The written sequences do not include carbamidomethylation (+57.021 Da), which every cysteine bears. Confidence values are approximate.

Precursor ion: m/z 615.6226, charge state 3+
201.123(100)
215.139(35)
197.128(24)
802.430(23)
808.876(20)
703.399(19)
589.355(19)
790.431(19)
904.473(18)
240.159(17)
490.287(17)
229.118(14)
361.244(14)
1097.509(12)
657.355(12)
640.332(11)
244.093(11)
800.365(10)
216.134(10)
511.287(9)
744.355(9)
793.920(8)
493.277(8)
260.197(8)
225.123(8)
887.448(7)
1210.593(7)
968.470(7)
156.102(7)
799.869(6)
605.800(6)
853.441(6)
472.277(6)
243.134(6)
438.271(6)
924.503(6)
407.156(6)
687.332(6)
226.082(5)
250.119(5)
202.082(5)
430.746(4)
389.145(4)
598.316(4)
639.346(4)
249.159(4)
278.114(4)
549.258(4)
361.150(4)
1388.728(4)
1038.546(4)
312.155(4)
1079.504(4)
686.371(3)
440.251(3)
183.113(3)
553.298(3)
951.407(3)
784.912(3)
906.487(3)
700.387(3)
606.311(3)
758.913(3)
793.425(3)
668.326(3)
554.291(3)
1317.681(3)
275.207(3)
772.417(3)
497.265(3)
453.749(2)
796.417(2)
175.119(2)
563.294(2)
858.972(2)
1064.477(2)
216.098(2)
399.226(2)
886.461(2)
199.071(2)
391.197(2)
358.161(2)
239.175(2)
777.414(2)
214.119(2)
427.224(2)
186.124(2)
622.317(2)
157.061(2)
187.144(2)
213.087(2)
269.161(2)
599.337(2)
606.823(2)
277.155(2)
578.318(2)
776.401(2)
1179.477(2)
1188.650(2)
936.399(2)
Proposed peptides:
1. DIENYIQ[+0.9840]DGKDDYKK: 0.99
Molecular formula: C80H121N19O31
Theoretical neutral mass: 1843.8476 Da
Explained intensity: 35%
Backbone bonds with an ion: 12 of 14
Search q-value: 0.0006
Species: Homo sapiens
Ion assignments: {"201.12": "a2", "229.12": "b2", "275.21": "y2", "277.16": "y4++", "358.16": "b3", "389.15": "int(ENY-H2O)", "391.20": "int(NYI)", "407.16": "int(ENY)", "427.22": "y7++", "438.27": "y3", "549.26": "y9++", "553.30": "y4", "605.80": "y10++", "668.33": "y5", "687.33": "y11++", "744.36": "y12++", "796.42": "y6", "799.87": "y13-H2O++", "800.37": "y13-NH3++", "808.88": "y13++", "853.44": "y7", "968.47": "y8", "1079.50": "y9-H2O", "1097.51": "y9", "1210.59": "y10"}

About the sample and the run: Sample source (organism): Homo sapiens. Sample details: material: purified recombinant MRN complex with ATM and DNA; strain: Expi293F (expression host); treatment: BS3 crosslinking with 80 bp dsDNA, ATP and ATM; extract: in-gel trypsin digest. The proteins had been digested by trypsin. Instrument of acquisition: Orbitrap Exploris 480. Multiply charged fragments may be listed at their singly charged m/z, since the data were charge-deconvoluted.